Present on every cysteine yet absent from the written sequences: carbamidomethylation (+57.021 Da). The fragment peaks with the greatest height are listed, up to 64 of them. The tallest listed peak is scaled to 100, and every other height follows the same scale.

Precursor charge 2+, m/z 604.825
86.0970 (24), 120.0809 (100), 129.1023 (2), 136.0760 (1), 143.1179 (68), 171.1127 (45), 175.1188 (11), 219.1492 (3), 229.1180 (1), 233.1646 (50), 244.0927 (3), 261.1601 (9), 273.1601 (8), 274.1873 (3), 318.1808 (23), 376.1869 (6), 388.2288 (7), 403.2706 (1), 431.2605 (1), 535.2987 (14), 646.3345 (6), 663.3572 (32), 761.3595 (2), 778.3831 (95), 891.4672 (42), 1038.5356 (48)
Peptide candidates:
- AVFIDQFNVR (high, 99%)
PTMs: none; Protein: Peptide chain release factor subunit 1 (prf, A0A060HNE3); Location: 216-225; Organism: Nitrososphaera viennensis
Peak assignments: 175.12 (y1), 274.19 (y2), 388.23 (y3), 535.30 (y4), 663.36 (y5), 778.38 (y6), 891.47 (y7), 1038.54 (y8), 171.11 (b2), 318.18 (b3), 431.26 (b4), 646.33 (y5-17), 761.36 (y6-17), 143.12 (a2), 403.27 (a4), 229.12 (int. ID), 233.16 (int. FI-28), 244.09 (int. DQ), 261.16 (int. FI), 376.19 (int. FID), 86.10 (imm L/I), 120.08 (imm F)

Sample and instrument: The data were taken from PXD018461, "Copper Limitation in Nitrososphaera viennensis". The sample originates from Nitrososphaera viennensis EN76. Recorded for this sample: strain: EN76; material: cells; treatment: copper limitation (TETA chelator); time: 13 days; extract: TRIzol protein extract. The peptides result from digestion with trypsin. The mass spectrometer was Q Exactive Plus. Note that fragments of known charge are reported as if singly charged.